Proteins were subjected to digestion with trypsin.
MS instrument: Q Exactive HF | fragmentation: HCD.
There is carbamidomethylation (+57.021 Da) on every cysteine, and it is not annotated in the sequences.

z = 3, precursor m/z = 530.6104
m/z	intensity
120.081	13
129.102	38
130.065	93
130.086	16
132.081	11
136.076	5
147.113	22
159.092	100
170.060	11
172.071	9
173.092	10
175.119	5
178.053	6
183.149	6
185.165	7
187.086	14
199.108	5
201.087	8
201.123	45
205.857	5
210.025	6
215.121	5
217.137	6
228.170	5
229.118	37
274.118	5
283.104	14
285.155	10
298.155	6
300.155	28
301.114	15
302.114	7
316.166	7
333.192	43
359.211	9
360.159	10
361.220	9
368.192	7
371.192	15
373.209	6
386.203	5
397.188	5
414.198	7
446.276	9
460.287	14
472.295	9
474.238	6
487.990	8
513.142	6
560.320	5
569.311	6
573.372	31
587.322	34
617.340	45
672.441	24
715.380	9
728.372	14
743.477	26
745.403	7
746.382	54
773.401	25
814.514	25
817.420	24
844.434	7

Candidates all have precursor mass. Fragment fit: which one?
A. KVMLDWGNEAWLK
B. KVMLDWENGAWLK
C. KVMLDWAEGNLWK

Best fit: C

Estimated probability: 99%
Labelled peaks: y1-H2O = 129.102 | y1-NH3 = 130.086 | y1 = 147.113 | imm W = 159.092 | int GN = 172.071 | int AE-CO = 173.092 | int AE = 201.087 | int LD-CO = 201.123 | b2 = 228.170 | int LD = 229.118 | int DW-CO = 274.118 | int EGN-H2O = 283.104 | int GNL = 285.155 | int EGN = 301.114 | int DW = 302.114 | y2-NH3 = 316.166 | y2 = 333.192 | b3 = 359.211 | int MLD = 360.159 | int EGNL = 414.198 | y3 = 446.276 | b4 = 472.295 | y4 = 560.320 | b5-H2O = 569.311 | b5 = 587.322 | y5 = 617.340 | y6-H2O = 728.372 | a6 = 745.403 | y6 = 746.382 | b6 = 773.401 | y7 = 817.420 | b7 = 844.434